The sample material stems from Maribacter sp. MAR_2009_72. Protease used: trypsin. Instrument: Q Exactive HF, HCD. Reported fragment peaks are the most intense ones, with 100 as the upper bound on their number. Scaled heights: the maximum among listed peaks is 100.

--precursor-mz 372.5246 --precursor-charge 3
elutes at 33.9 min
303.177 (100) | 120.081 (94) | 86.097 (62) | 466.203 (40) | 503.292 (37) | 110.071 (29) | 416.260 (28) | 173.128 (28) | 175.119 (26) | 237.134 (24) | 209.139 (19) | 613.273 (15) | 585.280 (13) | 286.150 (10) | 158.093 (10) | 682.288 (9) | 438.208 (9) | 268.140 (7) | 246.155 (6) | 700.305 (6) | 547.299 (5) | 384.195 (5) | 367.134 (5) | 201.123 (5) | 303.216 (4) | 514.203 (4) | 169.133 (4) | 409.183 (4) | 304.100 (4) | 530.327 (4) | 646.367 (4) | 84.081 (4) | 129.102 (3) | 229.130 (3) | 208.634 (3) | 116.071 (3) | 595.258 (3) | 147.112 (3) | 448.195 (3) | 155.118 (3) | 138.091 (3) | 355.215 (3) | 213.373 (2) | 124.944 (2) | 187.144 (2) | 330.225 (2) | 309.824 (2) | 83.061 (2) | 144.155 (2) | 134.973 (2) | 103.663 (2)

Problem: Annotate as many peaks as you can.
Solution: 303.18 (y3), 120.08 (F immonium), 86.10 (L/I immonium), 466.20 (b5), 503.29 (y5), 110.07 (H immonium), 416.26 (y4), 173.13 (internal-SI-CO), 175.12 (y1), 237.13 (b2), 209.14 (a2), 613.27 (b6), 585.28 (a6), 286.15 (y3-NH3), 158.09 (y1-NH3), 682.29 (b7-H2O), 438.21 (a5), 246.16 (y2), 700.31 (b7), 201.12 (internal-SI), 409.18 (b4), 229.13 (y2-NH3), 208.63 (y4²⁺), 595.26 (b6-H2O), 448.20 (b5-H2O)

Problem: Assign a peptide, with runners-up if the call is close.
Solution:
- HVGDGFSIGAR 99%